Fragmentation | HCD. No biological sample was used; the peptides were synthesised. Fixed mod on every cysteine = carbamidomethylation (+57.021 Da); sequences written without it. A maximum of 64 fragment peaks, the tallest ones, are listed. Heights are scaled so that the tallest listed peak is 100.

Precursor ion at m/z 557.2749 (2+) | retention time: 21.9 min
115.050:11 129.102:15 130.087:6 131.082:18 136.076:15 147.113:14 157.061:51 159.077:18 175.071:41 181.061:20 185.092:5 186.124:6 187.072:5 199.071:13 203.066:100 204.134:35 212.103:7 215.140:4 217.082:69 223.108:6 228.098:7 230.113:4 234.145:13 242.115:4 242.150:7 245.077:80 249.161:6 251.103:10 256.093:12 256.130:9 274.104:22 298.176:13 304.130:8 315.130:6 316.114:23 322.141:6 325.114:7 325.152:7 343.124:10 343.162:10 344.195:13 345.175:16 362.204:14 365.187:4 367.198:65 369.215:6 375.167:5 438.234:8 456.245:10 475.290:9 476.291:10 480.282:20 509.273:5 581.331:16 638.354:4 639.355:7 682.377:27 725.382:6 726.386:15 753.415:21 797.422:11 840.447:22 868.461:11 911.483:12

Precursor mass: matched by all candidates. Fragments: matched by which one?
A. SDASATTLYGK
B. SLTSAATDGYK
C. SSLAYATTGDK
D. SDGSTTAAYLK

Option A: SDASATTLYGK. Count of matched b and y ions: 12 for A, 2 for B, 2 for C and 4 for D.

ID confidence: almost certain
Marked peaks:
203.066 b2
367.198 y3
175.071 a2
204.134 y2
682.377 y6
840.447 y8
274.104 b3
753.415 y7
480.282 y4
159.077 AS internal
131.082 AS-CO internal
581.331 y5
129.102 y1-H2O
136.076 imm(Y)
147.113 y1
256.093 b3-H2O
911.483 y9
343.124 b4-H2O
456.245 y9^2+
212.103 ASA-H2O internal
186.124 y2-H2O
130.087 y1-NH3
187.072 DA internal
230.113 ASA internal
215.140 TL internal